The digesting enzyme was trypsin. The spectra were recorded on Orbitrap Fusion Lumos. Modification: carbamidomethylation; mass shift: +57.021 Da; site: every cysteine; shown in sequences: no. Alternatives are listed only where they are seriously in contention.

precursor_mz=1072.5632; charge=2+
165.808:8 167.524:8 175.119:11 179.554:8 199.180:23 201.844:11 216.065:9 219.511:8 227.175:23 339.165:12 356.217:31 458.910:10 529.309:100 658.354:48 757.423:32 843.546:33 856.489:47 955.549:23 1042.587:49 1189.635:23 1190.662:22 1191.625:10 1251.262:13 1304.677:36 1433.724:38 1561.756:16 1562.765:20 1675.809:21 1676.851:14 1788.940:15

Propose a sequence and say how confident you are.
ILELNQEDFSVVVEPGVTR
Reliability: 0.99
Other candidates: none in contention

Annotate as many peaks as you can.
175.119 y1, 529.309 y5, 658.354 y6, 757.423 y7, 856.489 y8, 955.549 y9, 1042.587 y10, 1189.635 y11, 1304.677 y12, 1433.724 y13, 1561.756 y14, 1675.809 y15, 1788.940 y16, 227.175 b2, 356.217 b3, 199.180 a2, 1562.765 y14 M+1